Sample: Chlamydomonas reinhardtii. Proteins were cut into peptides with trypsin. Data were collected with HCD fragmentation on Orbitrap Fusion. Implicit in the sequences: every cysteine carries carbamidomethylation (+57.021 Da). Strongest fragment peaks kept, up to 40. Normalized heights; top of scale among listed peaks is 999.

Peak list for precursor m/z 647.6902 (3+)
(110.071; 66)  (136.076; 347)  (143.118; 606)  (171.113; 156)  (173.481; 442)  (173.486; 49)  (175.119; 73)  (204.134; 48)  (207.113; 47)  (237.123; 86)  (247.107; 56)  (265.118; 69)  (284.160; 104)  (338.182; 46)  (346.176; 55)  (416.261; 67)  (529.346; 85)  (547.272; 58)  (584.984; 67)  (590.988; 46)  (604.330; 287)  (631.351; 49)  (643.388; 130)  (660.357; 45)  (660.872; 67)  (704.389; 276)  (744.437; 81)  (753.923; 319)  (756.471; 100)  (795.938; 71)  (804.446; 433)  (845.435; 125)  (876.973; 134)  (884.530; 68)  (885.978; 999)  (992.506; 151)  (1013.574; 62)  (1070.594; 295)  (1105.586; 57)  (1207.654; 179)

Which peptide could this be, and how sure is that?
1) AVYTVSLHGEQLNLQLR, secure

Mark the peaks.
- y(1), 175.119
- y(3), 416.261
- y(4), 529.346
- y(5), 643.388
- y(6), 756.471
- y(7), 884.530
- y(8), 1013.574
- y(9), 1070.594
- y(10), 1207.654
- y(10)²⁺, 604.330
- y(11)²⁺, 660.872
- y(12)²⁺, 704.389
- y(13)²⁺, 753.923
- y(14)²⁺, 804.446
- y(15)²⁺, 885.978
- y(15)³⁺, 590.988
- b(2), 171.113
- y(14)-NH3²⁺, 795.938
- y(15)-H2O²⁺, 876.973
- a(2), 143.118
- internal-YT-CO, 237.123
- internal-YT-H2O, 247.107
- internal-YT, 265.118
- internal-SLH, 338.182
- Imm-H, 110.071
- Imm-Y, 136.076